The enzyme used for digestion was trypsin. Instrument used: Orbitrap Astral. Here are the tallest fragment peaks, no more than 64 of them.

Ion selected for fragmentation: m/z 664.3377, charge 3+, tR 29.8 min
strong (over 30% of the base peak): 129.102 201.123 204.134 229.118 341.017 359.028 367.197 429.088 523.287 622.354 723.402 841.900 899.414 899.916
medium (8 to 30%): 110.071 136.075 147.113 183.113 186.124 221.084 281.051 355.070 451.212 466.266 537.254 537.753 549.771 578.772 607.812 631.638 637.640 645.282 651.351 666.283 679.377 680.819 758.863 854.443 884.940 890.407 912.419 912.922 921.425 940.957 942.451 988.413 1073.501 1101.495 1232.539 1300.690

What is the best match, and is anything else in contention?
LDEAM[Oxidation]HPLTLMTVGVYGK [high]

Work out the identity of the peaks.
110.071 Imm-H
129.102 y1-H2O
136.075 Imm-Y
147.113 y1
186.124 y2-H2O
201.123 a2
204.134 y2
229.118 b2
367.197 y3
466.266 y4
523.287 y5
622.354 y6
723.402 y7
854.443 y8

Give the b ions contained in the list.
b2.

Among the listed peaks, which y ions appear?
y1, y2, y3, y4, y5, y6, y7 and y8.

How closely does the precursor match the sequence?
A theoretical m/z of 664.3374 puts the error at +0.5 ppm.